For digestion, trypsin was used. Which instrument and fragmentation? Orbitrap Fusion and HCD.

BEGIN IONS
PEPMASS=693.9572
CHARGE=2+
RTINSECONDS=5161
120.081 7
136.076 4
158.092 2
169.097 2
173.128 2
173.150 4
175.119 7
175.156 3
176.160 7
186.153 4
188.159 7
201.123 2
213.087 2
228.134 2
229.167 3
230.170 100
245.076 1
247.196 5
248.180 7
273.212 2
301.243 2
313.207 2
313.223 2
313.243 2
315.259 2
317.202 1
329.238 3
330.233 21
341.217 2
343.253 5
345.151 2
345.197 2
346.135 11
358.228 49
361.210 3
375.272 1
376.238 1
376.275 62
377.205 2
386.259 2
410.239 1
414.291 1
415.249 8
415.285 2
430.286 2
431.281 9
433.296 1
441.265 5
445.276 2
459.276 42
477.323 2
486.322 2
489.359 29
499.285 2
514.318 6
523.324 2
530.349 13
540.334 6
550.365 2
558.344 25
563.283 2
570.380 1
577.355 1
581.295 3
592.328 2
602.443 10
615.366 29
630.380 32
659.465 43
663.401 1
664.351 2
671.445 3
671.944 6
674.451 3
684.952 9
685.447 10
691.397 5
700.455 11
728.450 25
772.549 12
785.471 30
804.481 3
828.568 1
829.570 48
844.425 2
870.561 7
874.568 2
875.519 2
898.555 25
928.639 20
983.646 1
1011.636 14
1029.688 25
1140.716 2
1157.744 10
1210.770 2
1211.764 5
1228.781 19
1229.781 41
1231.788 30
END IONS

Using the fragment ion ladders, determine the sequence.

The precursor ion at m/z 693.9572 carries charge 2+, so its neutral mass is 1385.900 Da.

y ladder as read from the C-terminus, with water plus a proton (19.018) as the base:
y1 376.275: +357.257 = K(+229.16)
y2 489.359: +113.084 = L/I
y3 602.443: +113.084 = L/I
y4 659.465: +57.022 = G
y5 772.549: +113.084 = L/I
y6 829.570: +57.021 = G
y7 928.639: +99.069 = V
y8 1029.688: +101.049 = T
Interval from the last y ion to the full peptide (MH+): 357.22 = Q with the terminal +229.16

b series read N-terminus first; origin at a proton (1.007):
b1 358.228: +357.221 = Q with the terminal +229.16
b2 459.276: +101.048 = T
b3 558.344: +99.068 = V
b4 615.366: +57.022 = G
b5 728.450: +113.084 = L/I
b6 785.471: +57.021 = G
b7 898.555: +113.084 = L/I
b8 1011.636: +113.081 = L/I
Beyond the last b ion, up to the whole peptide (MH+, less water): 357.26 = K(+229.16)

(tmt)-QTVGLGLLK(tmt) matches; calculated mass 1385.901 Da. The ladders do not distinguish L from I.

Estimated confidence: 0.99
Fragment matches:
ion	m/z
int TV-CO	173.128
int TV	201.123
int GLG	228.134
cleaved tag	230.170
y4^2	330.233
int GLGL	341.217
b1	358.228
y1	376.275
y6^2	415.285
a2	431.281
b2-H2O	441.265
b2	459.276
y2	489.359
a3	530.349
b3-H2O	540.334
b3	558.344
y3	602.443
b4	615.366
y4	659.465
p-H2O^2	684.952
p-NH3^2	685.447
a5	700.455
b5	728.450
y5	772.549
b6	785.471
y6	829.570
a7	870.561
b7	898.555
y7	928.639
a8	983.646
b8	1011.636
y8	1029.688